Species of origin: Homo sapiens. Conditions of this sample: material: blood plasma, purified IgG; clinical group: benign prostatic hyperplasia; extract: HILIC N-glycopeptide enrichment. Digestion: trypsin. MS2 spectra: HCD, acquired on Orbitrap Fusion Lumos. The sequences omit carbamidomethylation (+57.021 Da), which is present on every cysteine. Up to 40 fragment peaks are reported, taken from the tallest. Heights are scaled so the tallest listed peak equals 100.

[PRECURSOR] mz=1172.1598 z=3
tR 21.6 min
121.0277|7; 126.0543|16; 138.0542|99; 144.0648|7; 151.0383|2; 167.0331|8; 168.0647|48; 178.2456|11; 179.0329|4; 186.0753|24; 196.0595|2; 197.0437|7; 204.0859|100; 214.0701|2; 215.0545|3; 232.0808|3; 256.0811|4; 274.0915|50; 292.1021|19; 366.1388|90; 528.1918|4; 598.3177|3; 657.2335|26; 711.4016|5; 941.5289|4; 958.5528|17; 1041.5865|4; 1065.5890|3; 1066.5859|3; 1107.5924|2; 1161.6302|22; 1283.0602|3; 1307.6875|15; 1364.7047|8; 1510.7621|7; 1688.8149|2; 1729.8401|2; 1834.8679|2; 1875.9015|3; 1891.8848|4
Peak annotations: 598.3177 (b6), 711.4016 (b7 +I), 138.0542 (ox HexNAc fragment), 144.0648 (ox HexNAc fragment), 168.0647 (ox HexNAc-2H2O), 186.0753 (ox HexNAc-H2O), 204.0859 (ox HexNAc), 274.0915 (ox NeuAc-H2O), 292.1021 (ox NeuAc), 366.1388 (ox HexHexNAc), 528.1918 (ox Hex2HexNAc), 657.2335 (ox HexHexNAcNeuAc), 958.5528 (Y0), 1161.6302 (Y1), 1307.6875 (Y1+Fuc), 1364.7047 (Y2), 1510.7621 (Y2+Fuc), 1688.8149 (Y4)
Peptide: TPLTAN[Glycan:HexNAc5Hex5Fuc1NeuAc2]ITK picked at isotope +2
Estimated probability: 0.90
Calculated monoisotopic mass: 3511.4592 Da; Explained intensity: 85%; Bonds covered: 2 of 8; Stretches of unproven order: T1-N6, T8-K9